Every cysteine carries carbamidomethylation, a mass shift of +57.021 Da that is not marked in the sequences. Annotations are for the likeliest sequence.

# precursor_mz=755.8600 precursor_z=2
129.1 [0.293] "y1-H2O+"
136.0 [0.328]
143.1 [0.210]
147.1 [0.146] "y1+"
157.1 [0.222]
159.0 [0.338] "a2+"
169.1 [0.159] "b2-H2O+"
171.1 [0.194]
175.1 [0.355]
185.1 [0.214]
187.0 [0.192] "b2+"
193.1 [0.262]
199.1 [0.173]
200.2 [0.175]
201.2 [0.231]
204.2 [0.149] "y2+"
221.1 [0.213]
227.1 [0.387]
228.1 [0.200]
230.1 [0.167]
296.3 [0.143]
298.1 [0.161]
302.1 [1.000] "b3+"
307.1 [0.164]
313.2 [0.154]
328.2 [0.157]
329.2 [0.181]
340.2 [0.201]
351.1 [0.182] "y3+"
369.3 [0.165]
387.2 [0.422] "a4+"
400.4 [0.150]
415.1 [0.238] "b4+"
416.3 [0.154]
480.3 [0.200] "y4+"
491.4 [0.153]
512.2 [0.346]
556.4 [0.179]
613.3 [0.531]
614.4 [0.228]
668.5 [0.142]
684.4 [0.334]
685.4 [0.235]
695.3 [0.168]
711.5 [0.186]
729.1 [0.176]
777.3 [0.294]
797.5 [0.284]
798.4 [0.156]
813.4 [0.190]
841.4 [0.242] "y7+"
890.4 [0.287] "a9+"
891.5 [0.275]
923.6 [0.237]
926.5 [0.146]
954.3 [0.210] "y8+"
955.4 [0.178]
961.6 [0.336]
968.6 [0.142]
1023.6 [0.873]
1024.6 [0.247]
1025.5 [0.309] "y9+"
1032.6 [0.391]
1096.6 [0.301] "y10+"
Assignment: ADDIAALM(+15.99)TLEM(+15.99)GK, almost certain, 99%
PTMs: oxidation on M8 and oxidation on M12
Formula: C62H107N15O24S2
Precursor mass error: -0.0 ppm
Share of listed intensity explained: 29%
Backbone bonds with an ion: 10 of 13
Organism: Mycolicibacterium smegmatis
Order taken from the database: A1-D2, M8-L10

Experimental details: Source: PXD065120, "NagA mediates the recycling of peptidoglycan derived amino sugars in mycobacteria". Organism: Mycolicibacterium smegmatis. Recorded for this sample: material: whole cells; medium: Middlebrook 7H9; time: mid-exponential phase (OD600 0.8); genotype: nagA deletion mutant. The enzyme used for digestion was trypsin. MS/MS acquired on Orbitrap Fusion. MS2 resolution: low (0.5 m/z tolerance).